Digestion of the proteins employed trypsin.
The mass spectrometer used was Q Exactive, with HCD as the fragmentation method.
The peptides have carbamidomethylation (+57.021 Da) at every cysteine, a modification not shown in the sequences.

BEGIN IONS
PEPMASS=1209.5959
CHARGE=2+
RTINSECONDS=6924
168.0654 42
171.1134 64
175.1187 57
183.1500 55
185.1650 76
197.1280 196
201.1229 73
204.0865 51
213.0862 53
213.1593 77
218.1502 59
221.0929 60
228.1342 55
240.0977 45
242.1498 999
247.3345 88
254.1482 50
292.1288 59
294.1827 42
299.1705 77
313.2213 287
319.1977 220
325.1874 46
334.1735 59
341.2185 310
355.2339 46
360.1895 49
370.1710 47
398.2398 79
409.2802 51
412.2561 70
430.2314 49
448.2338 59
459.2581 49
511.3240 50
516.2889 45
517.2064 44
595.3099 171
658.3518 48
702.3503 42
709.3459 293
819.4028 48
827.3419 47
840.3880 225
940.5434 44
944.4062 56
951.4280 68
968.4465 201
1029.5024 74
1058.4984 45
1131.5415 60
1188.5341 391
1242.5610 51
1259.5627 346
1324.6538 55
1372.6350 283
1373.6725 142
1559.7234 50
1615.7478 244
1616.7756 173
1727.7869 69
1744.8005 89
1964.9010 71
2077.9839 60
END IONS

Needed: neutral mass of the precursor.
The expression (m/z − 1.00728) × 2 evaluates to 2417.177 Da.

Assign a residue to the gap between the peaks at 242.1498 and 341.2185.
Subtraction gives 99.0687, which matches the residue mass of valine (V) (99.0684).

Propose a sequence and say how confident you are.
GALVLGYEGWLAGYQMNFETAK [almost certain]

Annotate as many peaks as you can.
242.15 = b3; 1188.53 = y10; 1259.56 = y11; 341.22 = b4; 709.35 = y6; 313.22 = a4; 1372.64 = y12; 1615.75 = y14; 840.39 = y7; 319.20 = y3; 968.45 = y8; 595.31 = y5; 1744.80 = y15; 213.16 = LV internal; 185.17 = LV-28 internal; 201.12 = y2-17; 1964.90 = y17; 1727.79 = y15-17; 951.43 = y8-17; 171.11 = LG internal; 2077.98 = y18; 221.09 = GY internal; 448.23 = y4; 334.17 = LGY internal; 218.15 = y2; 292.13 = YQ internal; 1242.56 = y11-17; 511.32 = b6; 430.23 = y4-18

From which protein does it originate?
Non-selective voltage-gated ion channel VDAC1 (VDAC1, P21796), residues 140 to 161.